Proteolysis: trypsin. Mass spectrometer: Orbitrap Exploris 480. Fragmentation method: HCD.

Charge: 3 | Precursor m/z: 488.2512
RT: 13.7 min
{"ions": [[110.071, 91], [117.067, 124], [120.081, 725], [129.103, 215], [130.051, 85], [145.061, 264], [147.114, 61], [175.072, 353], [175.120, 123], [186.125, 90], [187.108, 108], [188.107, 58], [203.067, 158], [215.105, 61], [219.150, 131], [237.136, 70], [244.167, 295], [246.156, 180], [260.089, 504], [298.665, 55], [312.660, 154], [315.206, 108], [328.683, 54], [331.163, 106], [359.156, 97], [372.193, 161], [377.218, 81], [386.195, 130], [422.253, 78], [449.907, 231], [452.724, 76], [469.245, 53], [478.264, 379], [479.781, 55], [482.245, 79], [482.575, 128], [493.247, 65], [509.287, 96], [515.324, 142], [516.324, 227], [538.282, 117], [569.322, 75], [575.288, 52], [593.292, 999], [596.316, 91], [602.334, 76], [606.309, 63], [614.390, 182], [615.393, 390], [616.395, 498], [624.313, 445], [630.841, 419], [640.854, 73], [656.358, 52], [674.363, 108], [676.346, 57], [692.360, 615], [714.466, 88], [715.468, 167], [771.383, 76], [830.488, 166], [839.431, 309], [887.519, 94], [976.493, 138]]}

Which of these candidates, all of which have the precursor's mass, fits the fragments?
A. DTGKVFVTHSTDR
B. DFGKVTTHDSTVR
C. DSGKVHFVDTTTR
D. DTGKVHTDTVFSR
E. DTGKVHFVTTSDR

Result: C, DSGKVHFVDTTTR.

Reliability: near certain
Peak labels: 110.071 imm. H; 120.081 imm. F; 175.072 a2; 175.120 y1; 186.125 int(GK); 187.108 int(VD-CO); 203.067 b2; 215.105 int(VD); 237.136 int(VH); 260.089 b3; 312.660 b6^2; 377.218 y3; 386.195 b7^2; 422.253 int(GKVH); 449.907 y12^3; 469.245 b5-H2O; 478.264 y4; 482.245 parent-H2O^3; 482.575 parent-NH3^3; 493.247 b9^2; 538.282 y9^2; 593.292 y5; 596.316 a6; 602.334 y10^2; 624.313 b6; 630.841 y11^2; 674.363 y12^2; 692.360 y6; 771.383 b7; 839.431 y7; 976.493 y8
Probable co-eluting peptide: SGDVVTVAPK, charge 2, m/z 486.77; its peaks: 145.061 b2; 147.114 y1; 244.167 y2; 315.206 y3; 359.156 b4; 515.324 y5; 614.390 y6